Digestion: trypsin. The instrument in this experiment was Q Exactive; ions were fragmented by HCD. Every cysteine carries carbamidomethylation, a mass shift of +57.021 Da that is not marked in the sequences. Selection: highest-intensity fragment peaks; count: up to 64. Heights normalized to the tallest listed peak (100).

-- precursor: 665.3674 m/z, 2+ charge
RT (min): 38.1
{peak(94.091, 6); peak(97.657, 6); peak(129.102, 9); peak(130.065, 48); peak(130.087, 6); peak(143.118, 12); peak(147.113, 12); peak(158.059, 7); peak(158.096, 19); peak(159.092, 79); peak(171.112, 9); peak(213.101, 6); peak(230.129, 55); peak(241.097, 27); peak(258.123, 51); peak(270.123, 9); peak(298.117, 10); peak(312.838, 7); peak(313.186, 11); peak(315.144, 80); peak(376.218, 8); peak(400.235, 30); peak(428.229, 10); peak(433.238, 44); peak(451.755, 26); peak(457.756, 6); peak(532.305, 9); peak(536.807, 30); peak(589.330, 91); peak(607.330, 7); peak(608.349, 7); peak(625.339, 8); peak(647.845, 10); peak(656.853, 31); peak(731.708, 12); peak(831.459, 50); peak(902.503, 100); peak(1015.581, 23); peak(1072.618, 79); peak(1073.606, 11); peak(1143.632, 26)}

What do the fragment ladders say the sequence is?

The precursor at m/z 665.3674, charge 2+, has a neutral mass of 1328.720 Da.

From the C-terminus, the y series, with water plus one proton (19.018) as its origin:
y1 147.113: +128.095 = K
y3 376.218: +229.105 = a gap consistent with Q + T
y4 433.238: +57.020 = G
y5 532.305: +99.067 = V
y6 589.330: +57.025 = G
y 831.459: +242.129 = a gap consistent with E + L/I, or K + N
y 902.503: +71.044 = A
y 1015.581: +113.078 = L/I
y 1072.618: +57.037 = G
How far from the last y ion to MH+? 257.11 = a gap consistent with A + W, or E + Q

b series, N-terminal residue first, counted from a proton (1.007):
b2 258.123: +257.116 = a gap consistent with A + W, or E + Q
b3 315.144: +57.021 = G
b4 428.229: +113.085 = L/I

Sequence with mass gaps: {257.116}GLA{242.129}GVG{229.105}K. L = Leu or Ile.

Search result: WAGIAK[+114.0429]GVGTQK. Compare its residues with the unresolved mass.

257.116: WA, 257.116 by calculation
242.129: K[+114.0429], 242.138 by calculation
229.105: TQ, 229.106 by calculation
The peptide's calculated mass is 1328.720 Da.

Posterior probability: 0.99
Explained peaks: 129.102 y1-H2O, 130.087 y1-NH3, 143.118 GI-CO internal, 147.113 y1, 159.092 W immonium, 171.112 GI internal, 230.129 a2, 258.123 b2, 313.186 AGIA internal, 315.144 b3, 376.218 y3, 400.235 a4, 428.229 b4, 433.238 y4, 451.755 y8²⁺, 532.305 y5, 536.807 y10²⁺, 589.330 y6, 656.853 precursor-NH3²⁺, 831.459 y7, 902.503 y8, 1015.581 y9, 1072.618 y10, 1143.632 y11